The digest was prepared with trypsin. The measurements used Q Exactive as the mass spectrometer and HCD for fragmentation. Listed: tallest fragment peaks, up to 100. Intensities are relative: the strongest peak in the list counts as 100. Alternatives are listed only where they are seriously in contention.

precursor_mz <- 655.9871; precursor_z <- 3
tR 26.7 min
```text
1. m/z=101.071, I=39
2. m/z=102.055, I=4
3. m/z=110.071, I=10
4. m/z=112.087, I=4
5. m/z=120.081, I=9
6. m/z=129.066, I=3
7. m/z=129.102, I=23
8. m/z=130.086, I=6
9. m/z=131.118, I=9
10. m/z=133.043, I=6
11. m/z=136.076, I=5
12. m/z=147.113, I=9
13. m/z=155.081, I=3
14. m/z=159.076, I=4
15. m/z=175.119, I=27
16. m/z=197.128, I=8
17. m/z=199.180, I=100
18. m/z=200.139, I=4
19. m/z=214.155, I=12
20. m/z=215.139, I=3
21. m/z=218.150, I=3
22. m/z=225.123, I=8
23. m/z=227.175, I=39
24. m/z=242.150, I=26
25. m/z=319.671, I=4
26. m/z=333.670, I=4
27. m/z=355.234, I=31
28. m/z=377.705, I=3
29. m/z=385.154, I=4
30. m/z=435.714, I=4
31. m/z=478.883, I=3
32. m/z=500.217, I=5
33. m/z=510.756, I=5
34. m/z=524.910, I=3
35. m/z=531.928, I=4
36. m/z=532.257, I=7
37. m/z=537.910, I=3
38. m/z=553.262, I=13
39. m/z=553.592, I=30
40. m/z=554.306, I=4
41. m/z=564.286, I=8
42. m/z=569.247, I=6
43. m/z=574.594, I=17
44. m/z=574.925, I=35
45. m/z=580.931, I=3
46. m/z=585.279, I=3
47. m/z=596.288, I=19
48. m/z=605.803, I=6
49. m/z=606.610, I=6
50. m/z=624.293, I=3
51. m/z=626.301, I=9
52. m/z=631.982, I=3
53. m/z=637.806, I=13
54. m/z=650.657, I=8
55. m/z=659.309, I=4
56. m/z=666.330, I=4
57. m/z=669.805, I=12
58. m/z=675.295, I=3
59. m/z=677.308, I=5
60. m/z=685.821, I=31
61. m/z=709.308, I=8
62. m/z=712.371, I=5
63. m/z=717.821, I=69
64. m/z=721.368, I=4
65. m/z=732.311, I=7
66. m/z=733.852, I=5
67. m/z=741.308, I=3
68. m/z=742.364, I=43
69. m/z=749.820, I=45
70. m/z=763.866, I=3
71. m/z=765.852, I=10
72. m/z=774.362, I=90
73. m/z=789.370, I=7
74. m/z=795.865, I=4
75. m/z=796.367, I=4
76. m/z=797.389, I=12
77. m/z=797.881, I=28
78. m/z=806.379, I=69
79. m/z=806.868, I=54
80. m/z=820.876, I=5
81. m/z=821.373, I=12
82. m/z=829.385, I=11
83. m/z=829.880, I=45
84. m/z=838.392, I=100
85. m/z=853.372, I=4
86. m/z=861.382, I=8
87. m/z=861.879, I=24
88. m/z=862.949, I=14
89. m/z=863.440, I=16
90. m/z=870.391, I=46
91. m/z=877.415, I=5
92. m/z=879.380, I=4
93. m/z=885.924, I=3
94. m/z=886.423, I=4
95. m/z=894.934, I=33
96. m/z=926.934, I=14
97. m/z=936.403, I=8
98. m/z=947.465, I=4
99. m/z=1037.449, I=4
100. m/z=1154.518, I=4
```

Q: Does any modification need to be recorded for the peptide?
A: Yes, list carbamidomethylation on C5, oxidation on M6 and oxidation on M13.

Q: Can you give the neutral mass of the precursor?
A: Result 1964.939 Da; calc: (m/z − 1.00728) × 3.

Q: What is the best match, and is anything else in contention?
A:
- ILQLC(+57.02)M(+15.99)GNHELYM(+15.99)RR [0.99]

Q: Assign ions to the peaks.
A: immonium Q at 101.071, immonium E at 102.055, immonium H at 110.071, immonium R-NH3 at 112.087, immonium C(cam) at 133.043, immonium Y at 136.076, y1 at 175.119, a2 at 199.180, b2 at 227.175, b3 at 355.234, y5++ at 377.705, y7++ at 510.756, y12+++ at 537.910, y9-CH4SO++ at 564.286, y9++ at 596.288, y4-NH3 at 624.293, y10-CH4SO++ at 637.806, y10++ at 669.805, y11-CH4SO++ at 717.821, y11-NH3++ at 741.308, y11++ at 749.820, y13-CH4SO++ at 838.392, y13-H2O++ at 861.382, y13-NH3++ at 861.879, y13++ at 870.391, y14-CH4SO++ at 894.934, y14++ at 926.934